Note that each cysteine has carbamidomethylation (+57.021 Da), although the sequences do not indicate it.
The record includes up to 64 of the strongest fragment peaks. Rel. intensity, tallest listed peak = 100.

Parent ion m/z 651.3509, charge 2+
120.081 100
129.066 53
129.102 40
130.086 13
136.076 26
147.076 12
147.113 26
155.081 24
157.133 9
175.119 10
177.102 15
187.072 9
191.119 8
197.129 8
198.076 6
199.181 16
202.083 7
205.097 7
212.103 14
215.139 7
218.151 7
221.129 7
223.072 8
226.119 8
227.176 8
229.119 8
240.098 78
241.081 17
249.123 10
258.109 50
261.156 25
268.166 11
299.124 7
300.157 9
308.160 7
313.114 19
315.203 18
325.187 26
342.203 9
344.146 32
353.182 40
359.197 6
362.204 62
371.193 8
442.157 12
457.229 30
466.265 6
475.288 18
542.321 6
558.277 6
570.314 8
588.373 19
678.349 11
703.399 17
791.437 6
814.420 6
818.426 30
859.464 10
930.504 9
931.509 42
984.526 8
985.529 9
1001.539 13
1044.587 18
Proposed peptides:
1. EQILDDLITNK, confident, 99%
Modifications: none
Intensity explained: 53%
Cleavages seen: 9 of 10
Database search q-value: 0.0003
Ion assignments: y1 +K 147.113; y2 +N 261.156; y3 +T 362.204; y4 +I 475.288; y5 +L 588.373; y6 +D 703.399; y7 +D 818.426; y8 +L 931.509; y9 +I 1044.587; b2 +EQ 258.109; b3 +I 371.193; y1-H2O 129.102; y1-NH3 130.086; b2-H2O 240.098; b2-NH3 241.081; b3-H2O 353.182; IT-H2O internal 197.129; IL-CO internal 199.181; IT internal 215.139; IL internal 227.176; LD internal 229.119; ILD internal 342.203; LDD internal 344.146; ILDD internal 457.229

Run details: Cleavage enzyme: trypsin. Instrument = Q Exactive; fragmentation = HCD.